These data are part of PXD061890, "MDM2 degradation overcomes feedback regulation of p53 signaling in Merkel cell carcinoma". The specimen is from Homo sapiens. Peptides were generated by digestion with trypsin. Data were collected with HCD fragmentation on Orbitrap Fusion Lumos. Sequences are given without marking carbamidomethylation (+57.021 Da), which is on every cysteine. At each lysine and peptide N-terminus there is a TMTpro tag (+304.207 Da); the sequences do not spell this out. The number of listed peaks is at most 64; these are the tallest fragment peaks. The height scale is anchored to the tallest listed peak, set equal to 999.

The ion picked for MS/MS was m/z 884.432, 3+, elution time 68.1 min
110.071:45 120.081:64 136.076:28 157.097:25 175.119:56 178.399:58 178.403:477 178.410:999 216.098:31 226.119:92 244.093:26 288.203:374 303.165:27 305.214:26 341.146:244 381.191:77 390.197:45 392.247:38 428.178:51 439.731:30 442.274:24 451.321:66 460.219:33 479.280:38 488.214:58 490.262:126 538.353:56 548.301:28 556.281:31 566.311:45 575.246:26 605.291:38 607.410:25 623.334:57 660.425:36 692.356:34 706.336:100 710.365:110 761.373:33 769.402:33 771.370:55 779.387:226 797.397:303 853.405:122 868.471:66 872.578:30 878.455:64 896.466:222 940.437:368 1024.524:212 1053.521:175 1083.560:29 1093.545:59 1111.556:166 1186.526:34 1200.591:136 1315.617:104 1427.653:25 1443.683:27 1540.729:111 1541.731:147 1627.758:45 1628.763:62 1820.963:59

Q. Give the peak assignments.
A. y2 288.203 | y8 940.437 | b6 797.397 | internal PQD 341.146 | b6-H2O 779.387 | b7 896.466 | b8 1024.524 | y9 1053.521 | b9 1111.556 | y13 M+1 1541.731 | y10 1200.591 | y4 490.262 | y7 853.405 | y13 1540.729 | b5 710.365 | y11 1315.617 | y6 706.336 | internal PQ 226.119 | a7 868.471 | Imm-F 120.081 | b7-H2O 878.455 | y14 M+1 1628.763 | b9-H2O 1093.545 | internal PQDF 488.214 | b4 623.334 | y1 175.119 | internal SPQD 428.178 | y14 1627.758 | b3 566.311 | y5 605.291 | b1 392.247 | b2 479.280 | b5-H2O 692.356 | a6 769.402 | internal QS 216.098 | a9 1083.560 | b3-H2O 548.301 | y12 1443.683 | tag ion 305.214 | internal QD 244.093

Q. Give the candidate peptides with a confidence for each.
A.
1. SSSGSSVQSPQDFLSFTDSDLR (near certain, 99%)

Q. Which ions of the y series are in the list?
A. y1, y2, y4, y5, y6, y7, y8, y9, y10, y11, y12, y13 and y14.